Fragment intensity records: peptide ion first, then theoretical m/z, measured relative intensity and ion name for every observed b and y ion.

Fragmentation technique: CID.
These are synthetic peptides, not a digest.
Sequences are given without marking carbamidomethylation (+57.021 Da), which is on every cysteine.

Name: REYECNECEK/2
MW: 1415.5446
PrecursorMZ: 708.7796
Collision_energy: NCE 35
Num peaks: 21
276.155 3 y(2)
286.151 2 b(2)
369.647 2 b(5)(2+)
436.186 47 y(3)
449.214 26 b(3)
491.190 5 b(7)(2+)
565.229 22 y(4)
566.208 2 y(8)(2+)
571.206 2 b(8)(2+)
578.257 64 b(4)
630.729 69 y(9)(2+)
679.272 24 y(5)
738.288 35 b(5)
839.302 44 y(6)
852.331 27 b(6)
968.345 7 y(7)
981.373 100 b(7)
1131.408 10 y(8)
1141.404 47 b(8)
1260.451 12 y(9)
1270.446 79 b(9)

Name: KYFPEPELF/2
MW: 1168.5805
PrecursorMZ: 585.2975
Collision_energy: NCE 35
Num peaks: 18
166.086 4 y(1)
279.170 16 y(2)
292.166 6 b(2)
381.695 1 b(6)(2+)
408.213 1 y(3)
439.234 73 b(3)
446.216 7 b(7)(2+)
502.758 58 b(8)(2+)
505.266 84 y(4)
536.287 4 b(4)
634.308 4 y(5)
665.329 87 b(5)
731.361 100 y(6)
762.382 2 b(6)
878.429 12 y(7)
891.425 48 b(7)
1004.509 86 b(8)
1041.493 1 y(8)

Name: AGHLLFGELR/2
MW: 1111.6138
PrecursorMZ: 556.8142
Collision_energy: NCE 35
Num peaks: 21
175.119 2 y(1)
266.125 23 b(3)
288.203 20 y(2)
348.695 1 b(7)(2+)
379.209 25 b(4)
413.216 1 b(8)(2+)
417.246 3 y(3)
424.255 1 y(7)(2+)
469.758 1 b(9)(2+)
474.267 27 y(4)
492.785 100 y(8)(2+)
521.296 8 y(9)(2+)
621.336 56 y(5)
639.361 21 b(6)
696.383 3 b(7)
734.420 70 y(6)
825.425 18 b(8)
847.504 34 y(7)
938.509 3 b(9)
984.562 1 y(8)
1041.584 1 y(9)

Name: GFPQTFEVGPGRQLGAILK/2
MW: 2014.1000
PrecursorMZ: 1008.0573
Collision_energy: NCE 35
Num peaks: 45
302.150 1 b(3)
373.281 3 y(3)
430.208 1 b(4)
444.318 2 y(4)
501.340 7 y(5)
531.256 1 b(5)
555.343 2 y(11)(2+)
614.424 4 y(6)
637.320 1 b(12)(2+)
669.399 1 y(13)(2+)
678.325 1 b(6)
701.349 2 b(13)(2+)
742.482 4 y(7)
742.933 4 y(14)(2+)
757.891 3 b(14)(2+)
786.402 3 b(15)(2+)
793.457 8 y(15)(2+)
807.367 5 b(7)
821.920 8 b(16)(2+)
857.486 1 y(16)(2+)
878.462 16 b(17)(2+)
898.583 5 y(8)
906.012 100 y(17)(2+)
906.436 100 b(8)
935.005 9 b(18)(2+)
955.605 6 y(9)
963.457 9 b(9)
979.547 7 y(18)(2+)
1052.657 13 y(10)
1060.510 1 b(10)
1109.679 41 y(11)
1117.531 1 b(11)
1208.747 18 y(12)
1273.632 5 b(12)
1337.790 8 y(13)
1401.691 4 b(13)
1484.858 6 y(14)
1514.775 8 b(14)
1571.797 3 b(15)
1585.906 4 y(15)
1642.834 9 b(16)
1713.965 4 y(16)
1755.918 9 b(17)
1811.017 1 y(17)
1869.002 2 b(18)

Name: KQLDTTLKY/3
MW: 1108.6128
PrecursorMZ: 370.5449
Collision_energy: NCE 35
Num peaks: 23
129.084 5 b(2)(2+)
182.081 11 y(1)
212.134 5 y(3)(2+)
243.140 3 b(4)(2+)
257.161 3 b(2)
262.658 3 y(4)(2+)
293.663 3 b(5)(2+)
310.176 4 y(2)
313.181 4 y(5)(2+)
344.187 6 b(6)(2+)
370.245 1 b(3)
370.695 1 y(6)(2+)
400.729 2 b(7)(2+)
423.260 100 y(3)
427.237 3 y(7)(2+)
464.777 7 b(8)(2+)
485.272 3 b(4)
491.266 1 y(8)(2+)
524.308 7 y(4)
586.320 3 b(5)
625.356 1 y(5)
687.367 1 b(6)
800.451 1 b(7)

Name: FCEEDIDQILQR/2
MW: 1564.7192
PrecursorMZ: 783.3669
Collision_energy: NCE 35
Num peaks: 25
303.178 27 y(2)
308.106 24 b(2)
416.262 71 y(3)
437.149 16 b(3)
443.261 1 y(7)(2+)
500.775 1 y(8)(2+)
529.346 41 y(4)
565.296 1 y(9)(2+)
566.192 18 b(4)
629.817 2 y(10)(2+)
657.404 42 y(5)
681.218 25 b(5)
709.833 14 y(11)(2+)
772.431 100 y(6)
794.303 24 b(6)
885.515 33 y(7)
909.329 22 b(7)
1000.542 51 y(8)
1037.388 24 b(8)
1129.585 40 y(9)
1150.472 55 b(9)
1258.627 73 y(10)
1263.556 37 b(10)
1391.615 28 b(11)
1418.658 1 y(11)

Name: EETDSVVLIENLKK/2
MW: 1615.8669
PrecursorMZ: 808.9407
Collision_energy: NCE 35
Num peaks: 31
259.092 3 b(2)
275.208 3 y(2)
360.140 2 b(3)
388.292 2 y(3)
429.276 1 y(7)(2+)
475.167 4 b(4)
502.335 19 y(4)
528.345 2 y(9)(2+)
562.199 3 b(5)
571.861 18 y(10)(2+)
629.374 7 y(11)(2+)
631.377 56 y(5)
661.268 9 b(6)
679.898 24 y(12)(2+)
735.888 3 b(13)(2+)
744.419 70 y(13)(2+)
744.461 70 y(6)
760.336 9 b(7)
857.545 90 y(7)
873.420 9 b(8)
956.614 100 y(8)
986.504 7 b(9)
1055.682 20 y(9)
1115.547 4 b(10)
1142.714 22 y(10)
1229.590 1 b(11)
1257.741 9 y(11)
1342.674 7 b(12)
1358.789 8 y(12)
1470.769 3 b(13)
1487.832 1 y(13)

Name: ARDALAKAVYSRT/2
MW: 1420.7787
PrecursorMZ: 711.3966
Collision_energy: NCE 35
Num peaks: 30
228.146 10 b(2)
276.167 2 y(2)
343.172 30 b(3)
363.199 4 y(3)
399.235 1 b(8)(2+)
412.735 1 y(7)(2+)
414.210 4 b(4)
448.253 6 y(8)(2+)
504.795 2 y(9)(2+)
526.262 19 y(4)
527.294 15 b(5)
530.301 3 b(10)(2+)
540.314 7 y(10)(2+)
573.817 3 b(11)(2+)
597.828 7 y(11)(2+)
598.331 21 b(6)
625.330 21 y(5)
651.867 100 b(12)(2+)
675.878 12 y(12)(2+)
696.367 40 y(6)
726.426 19 b(7)
797.463 10 b(8)
824.462 24 y(7)
895.500 28 y(8)
896.531 30 b(9)
1008.584 15 y(9)
1059.595 14 b(10)
1079.621 55 y(10)
1146.627 3 b(11)
1194.648 48 y(11)

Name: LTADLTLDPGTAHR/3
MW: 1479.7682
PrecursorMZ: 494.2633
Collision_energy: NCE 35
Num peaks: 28
175.119 1 y(1)
192.111 1 y(3)(2+)
215.139 9 b(2)
242.635 1 y(4)(2+)
271.146 1 y(5)(2+)
286.176 1 b(3)
312.178 1 y(2)
319.672 34 y(6)(2+)
377.186 5 y(7)(2+)
383.215 3 y(3)
401.203 4 b(4)
433.728 25 y(8)(2+)
484.251 15 y(9)(2+)
484.263 15 y(4)
514.287 3 b(5)
540.793 11 y(10)(2+)
541.284 11 y(5)
598.307 14 y(11)(2+)
615.335 2 b(6)
633.826 100 y(12)(2+)
638.337 13 y(6)
684.349 21 y(13)(2+)
728.419 1 b(7)
753.364 4 y(7)
843.446 7 b(8)
866.448 7 y(8)
967.496 1 y(9)
1195.607 1 y(11)

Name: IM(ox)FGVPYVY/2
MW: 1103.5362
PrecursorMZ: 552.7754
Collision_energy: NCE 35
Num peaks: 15
182.081 19 y(1)
261.127 2 b(2)
281.150 4 y(2)
408.195 1 b(3)
444.213 3 y(3)
465.217 2 b(4)
541.266 100 y(4)
564.285 85 b(5)
640.334 1 y(5)
661.338 1 b(6)
697.356 1 y(6)
824.401 9 b(7)
844.424 1 y(7)
923.470 51 b(8)
991.459 1 y(8)

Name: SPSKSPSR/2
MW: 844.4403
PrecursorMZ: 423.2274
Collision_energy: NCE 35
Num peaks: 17
175.119 13 y(1)
185.092 17 b(2)
200.613 1 b(4)(2+)
244.129 3 b(5)(2+)
262.151 2 y(2)
272.124 12 b(3)
287.669 8 y(5)(2+)
331.185 63 y(6)(2+)
336.172 4 b(7)(2+)
359.204 35 y(3)
379.711 52 y(7)(2+)
400.219 32 b(4)
446.236 100 y(4)
487.251 7 b(5)
574.331 43 y(5)
661.363 52 y(6)
671.336 12 b(7)

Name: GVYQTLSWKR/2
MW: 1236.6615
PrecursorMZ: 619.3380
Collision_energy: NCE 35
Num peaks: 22
175.119 2 y(1)
303.214 6 y(2)
320.160 6 b(3)
345.208 1 y(5)(2+)
395.732 1 y(6)(2+)
448.219 2 b(4)
459.761 9 y(7)(2+)
489.293 17 y(3)
532.282 19 b(9)(2+)
541.293 100 y(8)(2+)
549.267 6 b(5)
576.325 51 y(4)
590.827 60 y(9)(2+)
662.351 4 b(6)
689.409 34 y(5)
749.383 4 b(7)
790.457 64 y(6)
918.516 25 y(7)
935.462 2 b(8)
1063.557 3 b(9)
1081.579 14 y(8)
1180.647 1 y(9)

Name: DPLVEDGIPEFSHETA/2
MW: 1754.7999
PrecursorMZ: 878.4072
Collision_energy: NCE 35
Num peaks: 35
320.145 1 y(3)
326.171 6 b(3)
425.239 8 b(4)
457.204 1 y(4)
459.204 1 y(8)(2+)
544.236 3 y(5)
544.256 3 y(10)(2+)
554.282 7 b(5)
666.291 1 y(12)(2+)
669.309 6 b(6)
691.305 5 y(6)
715.825 1 y(13)(2+)
718.838 1 b(13)(2+)
726.330 9 b(7)
772.367 2 y(14)(2+)
783.360 4 b(14)(2+)
820.347 3 y(7)
820.894 3 y(15)(2+)
833.883 9 b(15)(2+)
839.415 77 b(8)
917.400 100 y(8)
936.467 1 b(9)
1030.484 4 y(9)
1065.510 3 b(10)
1087.505 10 y(10)
1202.532 10 y(11)
1212.578 3 b(11)
1299.610 1 b(12)
1331.575 20 y(12)
1430.643 5 y(13)
1436.669 1 b(13)
1543.728 1 y(14)
1565.712 1 b(14)
1640.780 1 y(15)
1666.760 1 b(15)

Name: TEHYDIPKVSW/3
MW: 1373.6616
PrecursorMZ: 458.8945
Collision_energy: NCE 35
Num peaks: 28
205.097 11 y(1)
231.098 1 b(2)
260.150 1 y(4)(2+)
292.129 4 y(2)
308.676 55 y(5)(2+)
323.627 17 b(5)(2+)
365.218 5 y(6)(2+)
368.156 3 b(3)
380.169 45 b(6)(2+)
391.198 2 y(3)
428.695 4 b(7)(2+)
492.743 1 b(8)(2+)
504.263 1 y(8)(2+)
519.293 5 y(4)
531.220 1 b(4)
542.277 7 b(9)(2+)
572.793 4 y(9)(2+)
585.793 38 b(10)(2+)
616.345 100 y(5)
637.314 1 y(10)(2+)
646.247 36 b(5)
729.429 1 y(6)
759.331 25 b(6)
844.456 1 y(7)
856.384 1 b(7)
984.479 1 b(8)
1007.520 1 y(8)
1083.547 1 b(9)